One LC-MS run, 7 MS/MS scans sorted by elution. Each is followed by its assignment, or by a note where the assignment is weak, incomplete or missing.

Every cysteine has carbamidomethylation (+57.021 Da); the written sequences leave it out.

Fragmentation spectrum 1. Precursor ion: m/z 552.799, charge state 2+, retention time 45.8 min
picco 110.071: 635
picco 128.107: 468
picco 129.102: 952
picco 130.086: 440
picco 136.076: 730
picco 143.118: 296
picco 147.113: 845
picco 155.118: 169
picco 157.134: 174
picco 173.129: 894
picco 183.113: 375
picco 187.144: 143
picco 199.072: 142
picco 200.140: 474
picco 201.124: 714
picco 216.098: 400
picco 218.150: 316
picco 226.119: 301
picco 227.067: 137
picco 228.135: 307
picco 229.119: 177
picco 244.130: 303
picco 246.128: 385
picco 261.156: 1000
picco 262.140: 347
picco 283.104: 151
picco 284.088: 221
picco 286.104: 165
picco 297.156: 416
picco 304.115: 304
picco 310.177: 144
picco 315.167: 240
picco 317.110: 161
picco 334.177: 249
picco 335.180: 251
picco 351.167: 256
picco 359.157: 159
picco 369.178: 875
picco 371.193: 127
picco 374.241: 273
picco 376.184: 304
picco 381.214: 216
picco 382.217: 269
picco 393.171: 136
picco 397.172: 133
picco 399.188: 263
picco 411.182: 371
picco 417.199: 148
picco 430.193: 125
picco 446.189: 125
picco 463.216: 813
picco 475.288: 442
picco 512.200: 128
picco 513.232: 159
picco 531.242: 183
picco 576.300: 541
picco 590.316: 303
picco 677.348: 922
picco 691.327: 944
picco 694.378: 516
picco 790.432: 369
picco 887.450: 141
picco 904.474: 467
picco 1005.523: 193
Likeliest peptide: VTNLSDTINK
Match confidence: confident, 99%
Bond coverage: 9 of 9
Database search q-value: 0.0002
Fragment ions:
261.156  y2
129.102  y1-H2O
677.348  y6
173.129  a2
147.113  y1
201.124  b2
904.474  y8
475.288  y4
130.086  y1-NH3
297.156  b3-H2O
183.113  b2-H2O
790.432  y7
304.115  int. SDT
590.316  y5
244.130  y2-NH3
374.241  y3
315.167  b3
1005.523  y9
286.104  int. SDT-H2O
417.199  int. LSDT
887.450  y8-NH3
430.193  int. NLSD

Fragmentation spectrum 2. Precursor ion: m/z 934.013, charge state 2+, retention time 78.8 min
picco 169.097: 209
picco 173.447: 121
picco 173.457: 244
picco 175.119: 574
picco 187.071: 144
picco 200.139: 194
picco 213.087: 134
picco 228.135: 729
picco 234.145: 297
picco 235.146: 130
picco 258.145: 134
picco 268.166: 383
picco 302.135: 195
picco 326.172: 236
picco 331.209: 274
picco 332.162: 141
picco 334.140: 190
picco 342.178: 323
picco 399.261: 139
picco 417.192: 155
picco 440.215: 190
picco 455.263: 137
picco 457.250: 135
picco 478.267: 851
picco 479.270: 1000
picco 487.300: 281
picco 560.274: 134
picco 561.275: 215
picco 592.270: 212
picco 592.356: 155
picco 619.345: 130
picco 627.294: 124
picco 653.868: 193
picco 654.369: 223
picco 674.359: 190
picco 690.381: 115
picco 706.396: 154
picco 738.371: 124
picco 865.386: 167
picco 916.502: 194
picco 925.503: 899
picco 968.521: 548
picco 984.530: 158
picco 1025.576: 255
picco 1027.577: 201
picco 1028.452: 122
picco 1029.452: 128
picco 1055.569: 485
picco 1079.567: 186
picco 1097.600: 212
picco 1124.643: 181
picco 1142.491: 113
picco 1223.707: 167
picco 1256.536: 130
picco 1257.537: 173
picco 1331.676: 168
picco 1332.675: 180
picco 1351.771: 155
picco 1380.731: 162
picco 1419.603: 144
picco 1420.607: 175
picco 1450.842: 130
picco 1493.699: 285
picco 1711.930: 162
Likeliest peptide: RMEVGAVVAAAPVENVVR
Match confidence: confident, 99%
Bond coverage: 10 of 17
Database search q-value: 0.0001
Fragment ions:
925.503  parent-NH3++
228.135  int. VGA
175.119  y1
1055.569  b11
268.166  int. APV
487.300  y4
1025.576  y10
326.172  int. PVE
1027.577  a11
440.215  int. PVEN
1124.643  y11
1223.707  y12
1380.731  b14
984.530  b10
417.192  b3
1351.771  y14
457.250  b9++
1450.842  y15
627.294  b6-NH3

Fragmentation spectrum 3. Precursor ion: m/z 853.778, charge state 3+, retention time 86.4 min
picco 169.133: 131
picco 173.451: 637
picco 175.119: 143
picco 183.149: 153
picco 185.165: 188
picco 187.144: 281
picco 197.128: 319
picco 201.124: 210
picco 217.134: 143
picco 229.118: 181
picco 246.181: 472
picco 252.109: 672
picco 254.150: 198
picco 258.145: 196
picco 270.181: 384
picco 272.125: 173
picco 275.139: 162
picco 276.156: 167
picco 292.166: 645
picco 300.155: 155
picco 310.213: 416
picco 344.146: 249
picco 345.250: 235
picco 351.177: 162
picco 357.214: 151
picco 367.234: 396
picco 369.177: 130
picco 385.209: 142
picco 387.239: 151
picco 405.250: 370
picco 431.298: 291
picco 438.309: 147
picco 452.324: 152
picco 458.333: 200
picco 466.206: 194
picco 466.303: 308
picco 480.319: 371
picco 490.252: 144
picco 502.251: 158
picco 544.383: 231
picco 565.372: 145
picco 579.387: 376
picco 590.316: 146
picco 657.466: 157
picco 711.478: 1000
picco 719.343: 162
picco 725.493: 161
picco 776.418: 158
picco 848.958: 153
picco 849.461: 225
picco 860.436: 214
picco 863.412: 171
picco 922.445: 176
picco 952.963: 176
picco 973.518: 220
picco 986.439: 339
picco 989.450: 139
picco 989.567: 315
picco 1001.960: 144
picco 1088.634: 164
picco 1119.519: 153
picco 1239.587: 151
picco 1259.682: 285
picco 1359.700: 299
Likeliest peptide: YKIDDVEPIM[Oxidation]NHVYDPGVLVVK
Match confidence: fairly confident, 90%
Bond coverage: 10 of 21
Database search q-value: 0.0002
Fragment ions:
711.478  y7
292.166  b2
246.181  y2
367.234  int. PGVL
270.181  int. GVL
405.250  b3
989.567  y9
466.303  int. PGVLV
344.146  int. IDD
345.250  y3
849.461  y15++ isotope
458.333  y4
254.150  int. PGV
863.412  b7
1088.634  y10
351.177  int. NHV
275.139  b2-NH3
848.958  y15++
357.214  int. KID
387.239  b3-H2O
565.372  int. PGVLVV
1001.960  b17++
369.177  int. DPGV

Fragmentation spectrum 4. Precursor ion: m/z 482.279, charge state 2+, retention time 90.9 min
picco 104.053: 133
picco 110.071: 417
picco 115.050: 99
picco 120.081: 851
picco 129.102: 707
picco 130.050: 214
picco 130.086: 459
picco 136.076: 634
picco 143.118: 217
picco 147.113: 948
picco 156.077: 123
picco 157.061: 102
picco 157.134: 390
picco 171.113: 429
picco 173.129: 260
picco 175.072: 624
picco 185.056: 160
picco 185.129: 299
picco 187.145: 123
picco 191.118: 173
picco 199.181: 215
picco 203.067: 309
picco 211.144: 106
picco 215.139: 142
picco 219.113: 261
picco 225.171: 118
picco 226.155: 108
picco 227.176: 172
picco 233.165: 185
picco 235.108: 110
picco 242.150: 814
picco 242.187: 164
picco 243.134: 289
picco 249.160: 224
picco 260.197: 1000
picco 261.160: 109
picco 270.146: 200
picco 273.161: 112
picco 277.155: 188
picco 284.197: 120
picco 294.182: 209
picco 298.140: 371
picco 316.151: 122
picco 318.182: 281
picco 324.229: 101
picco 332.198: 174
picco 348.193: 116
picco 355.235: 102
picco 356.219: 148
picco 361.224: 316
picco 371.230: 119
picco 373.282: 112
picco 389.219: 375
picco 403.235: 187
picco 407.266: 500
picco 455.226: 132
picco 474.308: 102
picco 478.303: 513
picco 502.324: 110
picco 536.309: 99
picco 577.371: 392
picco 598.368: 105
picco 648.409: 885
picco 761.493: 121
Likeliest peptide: DSIAVAFLK
Match confidence: confident, 99%
Bond coverage: 7 of 8
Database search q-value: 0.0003
Fragment ions:
260.197  y2
147.113  y1
648.409  y6
120.081  F immonium
242.150  int. AVA
129.102  y1-H2O
175.072  a2
478.303  y4
407.266  y3
130.086  y1-NH3
171.113  int. AV
577.371  y5
157.134  int. IA-CO
389.219  int. AVAF
298.140  b3-H2O
203.067  b2
185.129  int. IA
318.182  int. VAF
219.113  int. AF
143.118  int. AV-CO
233.165  int. FL-CO
332.198  int. AFL
191.118  int. AF-CO
242.187  y2-H2O
185.056  b2-H2O
316.151  b3
761.493  y7
284.197  int. IAV
371.230  int. SIAV
261.160  int. FL
355.235  int. IAVA

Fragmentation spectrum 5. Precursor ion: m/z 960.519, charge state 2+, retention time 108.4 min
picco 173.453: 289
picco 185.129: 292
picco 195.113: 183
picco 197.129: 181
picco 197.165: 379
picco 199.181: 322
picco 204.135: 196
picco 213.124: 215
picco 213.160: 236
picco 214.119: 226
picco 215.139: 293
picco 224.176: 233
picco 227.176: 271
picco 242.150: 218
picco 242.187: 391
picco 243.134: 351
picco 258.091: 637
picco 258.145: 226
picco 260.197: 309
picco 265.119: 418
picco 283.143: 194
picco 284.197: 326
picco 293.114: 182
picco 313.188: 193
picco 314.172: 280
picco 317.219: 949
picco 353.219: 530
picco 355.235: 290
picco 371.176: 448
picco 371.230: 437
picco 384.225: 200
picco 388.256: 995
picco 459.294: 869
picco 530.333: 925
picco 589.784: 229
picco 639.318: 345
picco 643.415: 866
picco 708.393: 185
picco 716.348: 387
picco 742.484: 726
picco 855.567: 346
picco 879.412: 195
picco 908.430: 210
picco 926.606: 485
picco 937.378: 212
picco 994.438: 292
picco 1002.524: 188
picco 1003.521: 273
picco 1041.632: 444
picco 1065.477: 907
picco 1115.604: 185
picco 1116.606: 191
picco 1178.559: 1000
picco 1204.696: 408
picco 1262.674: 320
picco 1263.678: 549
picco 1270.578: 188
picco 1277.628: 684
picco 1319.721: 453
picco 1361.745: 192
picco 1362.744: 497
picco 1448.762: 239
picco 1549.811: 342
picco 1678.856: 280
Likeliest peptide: KLETEDYDAIVLAAAGLK
Match confidence: confident, 99%
Bond coverage: 15 of 17
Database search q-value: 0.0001
Fragment ions:
1178.559  b10
388.256  y4
317.219  y3
530.333  y6
1065.477  b9
459.294  y5
643.415  y7
742.484  y8
1277.628  b11
353.219  b3-H2O
926.606  y10
1319.721  y13
1041.632  y11
371.230  b3
1204.696  y12
242.187  b2
716.348  b6
243.134  int. LE
855.567  y9
639.318  b11++
1549.811  y15
284.197  int. AIV
260.197  y2
215.139  int. LE-CO
185.129  int. AI
994.438  b8
355.235  int. VLAA
1678.856  y16
1448.762  y14
213.160  int. IV
224.176  b2-H2O
589.784  b10++
214.119  int. AAA
242.150  int. AGL
879.412  b7
313.188  int. AAGL

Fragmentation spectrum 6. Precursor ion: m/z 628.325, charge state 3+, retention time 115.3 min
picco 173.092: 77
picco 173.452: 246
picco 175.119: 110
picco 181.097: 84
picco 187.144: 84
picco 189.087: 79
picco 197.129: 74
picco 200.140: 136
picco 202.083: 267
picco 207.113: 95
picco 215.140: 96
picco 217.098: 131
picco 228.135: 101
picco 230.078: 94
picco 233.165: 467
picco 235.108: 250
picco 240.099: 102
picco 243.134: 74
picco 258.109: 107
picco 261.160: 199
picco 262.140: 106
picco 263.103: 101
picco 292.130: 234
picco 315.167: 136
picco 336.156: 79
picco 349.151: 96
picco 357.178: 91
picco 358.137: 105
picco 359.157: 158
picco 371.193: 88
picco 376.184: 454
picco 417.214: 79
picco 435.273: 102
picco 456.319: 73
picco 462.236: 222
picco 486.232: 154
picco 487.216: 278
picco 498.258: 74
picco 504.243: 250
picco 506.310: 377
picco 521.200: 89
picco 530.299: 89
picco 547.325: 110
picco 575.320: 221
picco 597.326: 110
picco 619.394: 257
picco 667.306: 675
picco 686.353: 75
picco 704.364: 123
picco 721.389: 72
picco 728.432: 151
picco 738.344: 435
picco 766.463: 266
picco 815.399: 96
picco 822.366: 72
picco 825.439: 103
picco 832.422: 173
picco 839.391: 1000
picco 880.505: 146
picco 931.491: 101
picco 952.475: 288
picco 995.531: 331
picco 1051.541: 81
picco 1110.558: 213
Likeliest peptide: LFSNIEQVITAYQNDK
Match confidence: tentative, 50%
Other candidates: IFSNIEQVITAYQNDK (tentative, 50%)
Fragment ions for the leading candidate:
839.391  y7
667.306  y5
233.165  a2
376.184  y3
738.344  y6
952.475  y8
487.216  y4-NH3
202.083  int. SN
235.108  int. FS
504.243  y4
292.130  int. YQ
462.236  b4
575.320  b5
261.160  b2
832.422  b7
359.157  y3-NH3
486.232  y4-H2O
315.167  int. SNI
200.140  int. NI-CO
217.098  int. FS-H2O
704.364  b6
547.325  a5
258.109  int. EQ
262.140  y2
358.137  int. QND
240.099  int. EQ-H2O
228.135  int. NI
931.491  b8
215.140  int. IT
349.151  int. FSN
815.399  b7-NH3
207.113  int. FS-CO
230.078  int. ND
357.178  int. NIE
521.200  int. YQND
371.193  int. IEQ
187.144  int. IT-CO
1051.541  y9
336.156  int. TAY
173.092  int. TA
686.353  b6-H2O
197.129  int. IT-H2O
243.134  int. IE
822.366  y7-NH3
Probably mixed in: FDDNFIALFR (2+, m/z 629.32): y1 175.119, b2 263.103, y3 435.273, y4 506.310, y5 619.394, y6 766.463, y7 880.505, y8 995.531, y9 1110.558

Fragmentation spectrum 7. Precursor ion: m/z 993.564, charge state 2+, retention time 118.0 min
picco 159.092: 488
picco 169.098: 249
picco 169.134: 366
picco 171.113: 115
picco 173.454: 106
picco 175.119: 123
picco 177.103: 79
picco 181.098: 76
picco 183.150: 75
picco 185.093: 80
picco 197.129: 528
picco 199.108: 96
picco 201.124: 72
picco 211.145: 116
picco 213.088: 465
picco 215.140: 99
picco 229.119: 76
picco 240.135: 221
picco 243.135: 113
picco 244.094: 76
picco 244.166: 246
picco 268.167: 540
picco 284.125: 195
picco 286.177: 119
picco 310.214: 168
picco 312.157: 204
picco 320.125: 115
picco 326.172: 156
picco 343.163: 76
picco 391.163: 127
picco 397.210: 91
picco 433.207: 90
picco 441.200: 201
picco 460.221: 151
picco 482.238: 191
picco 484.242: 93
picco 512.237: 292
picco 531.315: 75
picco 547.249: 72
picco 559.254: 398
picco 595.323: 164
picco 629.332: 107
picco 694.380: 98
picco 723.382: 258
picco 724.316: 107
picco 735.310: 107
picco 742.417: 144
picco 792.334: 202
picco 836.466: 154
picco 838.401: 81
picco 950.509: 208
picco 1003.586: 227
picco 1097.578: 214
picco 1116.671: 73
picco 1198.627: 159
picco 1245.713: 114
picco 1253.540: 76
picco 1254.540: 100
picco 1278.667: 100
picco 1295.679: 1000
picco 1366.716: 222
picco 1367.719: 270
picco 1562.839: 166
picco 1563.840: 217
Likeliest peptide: LTALENVELPLVYSSIPK
Match confidence: fairly confident, 90%
Bond coverage: 8 of 17
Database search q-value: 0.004
Fragment ions:
268.167  b3-H2O
197.129  b2-H2O
244.166  y2
1003.586  y9
286.177  b3
1245.713  y11
215.140  b2
694.380  y6
531.315  y5
1116.671  y10

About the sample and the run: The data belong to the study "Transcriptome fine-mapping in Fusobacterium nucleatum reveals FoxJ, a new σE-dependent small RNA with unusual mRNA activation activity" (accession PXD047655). The sample analysed here came from Fusobacterium nucleatum subsp. nucleatum ATCC 23726. Conditions of this sample: strain: ATCC 23726; material: cells; genome: NZ_CP028109.1. Protein digestion was performed with trypsin. Fragmentation was carried out by HCD, with Orbitrap Fusion as the instrument.